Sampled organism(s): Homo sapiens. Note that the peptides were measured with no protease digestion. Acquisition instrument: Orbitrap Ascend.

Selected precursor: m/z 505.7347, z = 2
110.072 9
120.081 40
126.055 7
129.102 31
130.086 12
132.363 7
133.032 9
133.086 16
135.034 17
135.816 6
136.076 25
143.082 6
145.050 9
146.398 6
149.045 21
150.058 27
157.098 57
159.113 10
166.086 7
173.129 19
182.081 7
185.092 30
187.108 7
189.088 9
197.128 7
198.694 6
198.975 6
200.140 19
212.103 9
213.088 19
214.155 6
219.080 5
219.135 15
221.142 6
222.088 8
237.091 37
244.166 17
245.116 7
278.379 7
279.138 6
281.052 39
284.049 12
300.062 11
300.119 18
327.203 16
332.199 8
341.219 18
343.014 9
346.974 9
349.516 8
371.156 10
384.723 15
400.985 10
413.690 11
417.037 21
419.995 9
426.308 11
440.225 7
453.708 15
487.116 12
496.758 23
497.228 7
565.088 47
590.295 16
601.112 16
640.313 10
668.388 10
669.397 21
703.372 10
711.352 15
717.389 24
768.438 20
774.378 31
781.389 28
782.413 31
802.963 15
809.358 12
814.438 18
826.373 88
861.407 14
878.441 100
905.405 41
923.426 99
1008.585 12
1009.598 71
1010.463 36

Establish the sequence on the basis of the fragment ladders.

For the precursor at m/z 505.7347 in charge state 2+, the neutral mass is 1009.455 Da.

Stepping through the y ions from the C-terminus, beginning from water plus a proton (19.018):
y1 150.058: +131.040 = M
y2 237.091: +87.033 = S
y 640.313: +403.222 = unidentified residues
y 711.352: +71.039 = A
y 826.373: +115.021 = D
y 923.426: +97.053 = P
Mass difference, last y ion to MH+: 87.04 = S

b series, read from the N-terminus, starting from a proton (1.007):
b2 185.092: +184.085 = maybe P + S; order not shown
b3 300.119: +115.027 = D
b4 371.156: +71.037 = A
b 774.378: +403.222 = unidentified residues
b 861.407: +87.029 = S
The gap from the last b ion to the whole peptide (MH+, less water) is 131.04, which corresponds to M

Sequence with mass gaps: SPDA<gap 403.222>SM.

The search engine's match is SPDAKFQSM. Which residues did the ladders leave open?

The gap of 403.222 is KFQ, calculated 403.222.
Calculated mass 1009.454 Da; observed 1009.455 Da.

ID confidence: secure, 99%
Fragment matches: y8 at 923.426 | y7 at 826.373 | a2 at 157.098 | F immonium at 120.081 | y2 at 237.091 | precursor at 1010.463 | b7 at 774.378 | b2 at 185.092 | y1 at 150.058 | b3 at 300.119 | y8-NH3^2 at 453.708 | y6 at 711.352 | b8 at 861.407 | y7-NH3 at 809.358 | y7^2 at 413.690 | y5 at 640.313 | b4 at 371.156 | y2-H2O at 219.080